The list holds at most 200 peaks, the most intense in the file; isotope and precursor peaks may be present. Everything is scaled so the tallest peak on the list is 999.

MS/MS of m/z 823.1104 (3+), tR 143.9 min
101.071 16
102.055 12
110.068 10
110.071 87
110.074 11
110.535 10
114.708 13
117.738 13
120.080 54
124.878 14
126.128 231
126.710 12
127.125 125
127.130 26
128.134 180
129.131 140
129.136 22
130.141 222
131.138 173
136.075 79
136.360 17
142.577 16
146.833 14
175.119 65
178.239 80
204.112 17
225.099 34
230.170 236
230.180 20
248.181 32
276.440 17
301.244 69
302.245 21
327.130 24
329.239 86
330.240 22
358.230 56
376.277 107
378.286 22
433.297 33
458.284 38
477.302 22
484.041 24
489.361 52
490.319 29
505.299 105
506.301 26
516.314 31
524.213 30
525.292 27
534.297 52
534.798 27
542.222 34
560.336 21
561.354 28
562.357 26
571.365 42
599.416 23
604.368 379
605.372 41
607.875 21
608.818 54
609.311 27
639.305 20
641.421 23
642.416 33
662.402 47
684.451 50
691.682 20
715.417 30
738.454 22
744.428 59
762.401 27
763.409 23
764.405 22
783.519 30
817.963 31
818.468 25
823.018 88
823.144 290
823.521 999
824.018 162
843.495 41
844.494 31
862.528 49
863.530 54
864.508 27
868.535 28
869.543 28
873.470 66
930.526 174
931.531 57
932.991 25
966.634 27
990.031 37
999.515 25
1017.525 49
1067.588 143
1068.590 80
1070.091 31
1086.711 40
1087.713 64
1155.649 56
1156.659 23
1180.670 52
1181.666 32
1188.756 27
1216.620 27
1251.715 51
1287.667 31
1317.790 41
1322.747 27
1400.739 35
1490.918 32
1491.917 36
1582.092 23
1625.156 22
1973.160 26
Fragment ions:
mz,ion
101.07,imm Q
102.06,imm E
110.07,imm H
120.08,imm F
126.13,reporter ion
127.13,reporter ion
127.13,reporter ion
128.13,reporter ion
129.13,reporter ion
129.14,reporter ion
130.14,reporter ion
131.14,reporter ion
175.12,y1
225.10,int. HS
230.17,tag ion
327.13,int. PGDG
358.23,b1
477.30,a2
505.30,b2
506.30,b2 13C
516.31,y4
525.29,y9-H2O^2
534.30,y9^2
534.80,y9^2 13C
542.22,int. PGDGSQ
604.37,b3
605.37,b3 13C
744.43,y6
843.50,y7
844.49,y7 13C
873.47,b6
930.53,y8
931.53,y8 13C
999.52,b8-H2O
1017.53,b8
1067.59,y9
1068.59,y9 13C
1180.67,y10
1181.67,y10 13C
1216.62,b10
1251.72,y11
1287.67,b11
1322.75,y12
1400.74,b12
Possible peptides:
1. [+229.1629]-QFVPGDGSQAALHSVVEELVR, probability 0.99
Elemental formula: C106[13C]4H176N29[15N]O34
Theoretical neutral mass: 2466.3070 Da
Mass error: +1.0 ppm
Intensity explained: 48%
Cleavages seen: 14 of 20
Taxon: Felis catus

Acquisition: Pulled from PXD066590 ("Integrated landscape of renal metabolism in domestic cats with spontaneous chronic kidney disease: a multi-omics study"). The sample derives from Felis catus. Experimental condition: material: kidney cortex. Enzyme: trypsin. Note that the instrument was Orbitrap Fusion Lumos.